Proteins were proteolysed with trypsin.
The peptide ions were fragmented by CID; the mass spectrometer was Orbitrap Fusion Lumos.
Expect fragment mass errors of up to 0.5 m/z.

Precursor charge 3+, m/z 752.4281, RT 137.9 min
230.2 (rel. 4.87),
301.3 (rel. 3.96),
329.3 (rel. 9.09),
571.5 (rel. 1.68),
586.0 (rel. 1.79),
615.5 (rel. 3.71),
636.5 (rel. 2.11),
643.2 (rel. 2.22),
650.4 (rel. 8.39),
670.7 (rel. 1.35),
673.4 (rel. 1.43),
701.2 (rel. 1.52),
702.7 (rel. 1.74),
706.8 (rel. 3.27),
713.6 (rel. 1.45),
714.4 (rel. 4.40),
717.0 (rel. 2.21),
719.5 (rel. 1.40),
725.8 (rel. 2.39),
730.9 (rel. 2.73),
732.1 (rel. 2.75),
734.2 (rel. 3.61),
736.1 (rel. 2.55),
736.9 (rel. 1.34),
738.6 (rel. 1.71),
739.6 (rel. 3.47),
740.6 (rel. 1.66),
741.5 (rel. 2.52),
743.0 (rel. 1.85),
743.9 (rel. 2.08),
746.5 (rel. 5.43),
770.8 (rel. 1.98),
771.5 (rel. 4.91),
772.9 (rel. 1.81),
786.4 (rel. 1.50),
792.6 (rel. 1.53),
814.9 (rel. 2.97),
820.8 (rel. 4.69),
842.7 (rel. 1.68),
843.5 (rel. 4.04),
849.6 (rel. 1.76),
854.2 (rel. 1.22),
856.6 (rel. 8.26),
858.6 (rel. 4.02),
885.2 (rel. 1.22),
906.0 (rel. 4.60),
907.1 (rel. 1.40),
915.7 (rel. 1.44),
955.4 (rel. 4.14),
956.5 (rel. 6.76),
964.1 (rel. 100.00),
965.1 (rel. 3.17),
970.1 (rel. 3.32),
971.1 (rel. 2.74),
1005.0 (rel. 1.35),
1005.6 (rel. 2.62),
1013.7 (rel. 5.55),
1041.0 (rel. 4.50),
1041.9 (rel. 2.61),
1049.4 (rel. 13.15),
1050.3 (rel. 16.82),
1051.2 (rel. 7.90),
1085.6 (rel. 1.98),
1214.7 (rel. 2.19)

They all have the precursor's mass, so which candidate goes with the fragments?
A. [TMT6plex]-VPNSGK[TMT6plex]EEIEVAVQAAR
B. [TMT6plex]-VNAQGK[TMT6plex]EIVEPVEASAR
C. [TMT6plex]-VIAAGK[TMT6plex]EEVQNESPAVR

Candidate A. Number of matched b and y ions: 23 for A, 7 for B and 6 for C.

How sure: very high
Peak annotations: a1 = 301.3, b1 = 329.3, y6 = 615.5, b8 2+ = 650.4, b9 2+ = 706.8, y7 = 714.4, b10 2+ = 771.5, y13 2+ = 814.9, y8 = 843.5, b12 2+ = 856.6, y14 2+ = 858.6, b13 2+ = 906.0, y9 = 956.5, y16 2+ = 964.1, b14 2+ = 970.1, b15 2+ = 1005.6, a6 = 1013.7, y11 = 1214.7